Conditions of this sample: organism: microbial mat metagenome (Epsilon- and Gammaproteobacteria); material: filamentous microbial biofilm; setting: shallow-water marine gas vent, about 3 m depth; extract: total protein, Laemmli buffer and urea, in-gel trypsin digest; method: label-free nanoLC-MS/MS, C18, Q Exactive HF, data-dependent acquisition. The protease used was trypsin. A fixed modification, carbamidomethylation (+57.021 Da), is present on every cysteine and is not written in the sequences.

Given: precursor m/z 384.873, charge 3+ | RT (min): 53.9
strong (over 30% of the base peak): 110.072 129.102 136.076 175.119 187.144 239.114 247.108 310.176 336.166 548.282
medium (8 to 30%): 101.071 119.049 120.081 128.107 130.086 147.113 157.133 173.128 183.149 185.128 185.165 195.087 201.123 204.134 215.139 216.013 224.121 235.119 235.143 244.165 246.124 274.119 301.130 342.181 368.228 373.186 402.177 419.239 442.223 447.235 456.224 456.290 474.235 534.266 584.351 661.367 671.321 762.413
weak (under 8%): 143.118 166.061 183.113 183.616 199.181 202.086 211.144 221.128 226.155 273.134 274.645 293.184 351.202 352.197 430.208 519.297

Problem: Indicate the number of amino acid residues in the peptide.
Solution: Peptide length = 9 residues.

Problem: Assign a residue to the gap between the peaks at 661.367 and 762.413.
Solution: Difference 101.046, in line with threonine (T) (residue mass 101.048).

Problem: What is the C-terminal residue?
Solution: K = lysine.

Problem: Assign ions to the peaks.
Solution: [(147.113, "y1 +K"), (310.176, "y2 +Y"), (447.235, "y3 +H"), (224.121, "y3^2"), (548.282, "y4 +T"), (274.645, "y4^2"), (661.367, "y5 +I"), (762.413, "y6 +T"), (129.102, "y1-H2O"), (130.086, "y1-NH3"), (430.208, "y3-NH3"), (274.119, "b2-H2O"), (373.186, "b3-H2O"), (474.235, "b4-H2O"), (101.071, "a1"), (352.197, "ITH internal"), (402.177, "THY internal"), (110.072, "imm H"), (136.076, "imm Y")]

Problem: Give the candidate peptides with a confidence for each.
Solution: QYVTITHYK
How sure: firm

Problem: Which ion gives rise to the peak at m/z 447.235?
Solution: The peak at m/z 447.235 is the ion y3, which here means the last 3 residues (HYK), charge 1+.

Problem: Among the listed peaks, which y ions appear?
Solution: y1, y2, y3, y4, y5 and y6.

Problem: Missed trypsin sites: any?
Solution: No site was missed.